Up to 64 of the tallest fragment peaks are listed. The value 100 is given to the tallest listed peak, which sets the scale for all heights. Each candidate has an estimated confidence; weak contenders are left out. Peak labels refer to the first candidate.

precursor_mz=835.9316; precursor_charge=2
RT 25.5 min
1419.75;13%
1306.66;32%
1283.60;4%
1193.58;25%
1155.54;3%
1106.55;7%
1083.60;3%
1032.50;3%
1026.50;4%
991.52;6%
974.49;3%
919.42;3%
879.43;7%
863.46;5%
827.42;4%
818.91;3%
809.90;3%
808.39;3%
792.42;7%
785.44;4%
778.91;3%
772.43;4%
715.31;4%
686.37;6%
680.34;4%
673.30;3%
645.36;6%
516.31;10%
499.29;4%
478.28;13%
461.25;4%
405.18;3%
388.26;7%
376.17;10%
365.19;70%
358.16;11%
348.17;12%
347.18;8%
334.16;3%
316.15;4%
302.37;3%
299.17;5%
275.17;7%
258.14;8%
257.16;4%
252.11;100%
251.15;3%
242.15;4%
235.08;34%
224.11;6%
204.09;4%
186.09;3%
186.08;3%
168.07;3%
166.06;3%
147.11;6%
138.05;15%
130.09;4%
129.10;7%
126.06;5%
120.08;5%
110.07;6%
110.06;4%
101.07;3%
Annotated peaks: b2 = 252.11, b3 = 365.19, b2-NH3 = 235.08, y11 = 1306.66, y10 = 1193.58, y12 = 1419.75, b4 = 478.28, b3-NH3 = 348.17, y4 = 516.31, y2-NH3 = 258.14, b3-H2O = 347.18, b8 = 879.43, y6 = 792.42, y1-H2O = 129.10, y3 = 388.26, y2 = 275.17, y9 = 1106.55, y1 = 147.11, y5 = 645.36, imm. H = 110.07, a2 = 224.11, y8 = 991.52, y7 = 863.46, imm. F = 120.08, y2-H2O = 257.16, QL internal = 242.15, ISD internal = 316.15, b9 = 1026.50, precursor-NH3(2+) = 827.42, b4-NH3 = 461.25, b6 = 680.34, y4-NH3 = 499.29, b11 = 1283.60, y1-NH3 = 130.09, b7 = 808.39, b10 = 1155.54, y13(2+) = 778.91, y8-NH3 = 974.49, imm. Q = 101.07, FEQ internal = 405.18, HI internal = 251.15
First choice: NHIISDQAFEQLQK (prob. 99%)
Molecular formula: C73H115N21O24 | Error: +3.7 ppm | Matched intensity: 81% | Bonds covered: 13 of 13

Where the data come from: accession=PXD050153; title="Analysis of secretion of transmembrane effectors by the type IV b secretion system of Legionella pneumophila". Species: Legionella pneumophila. Digest: trypsin. Instrument: Q Exactive (fragmentation by HCD).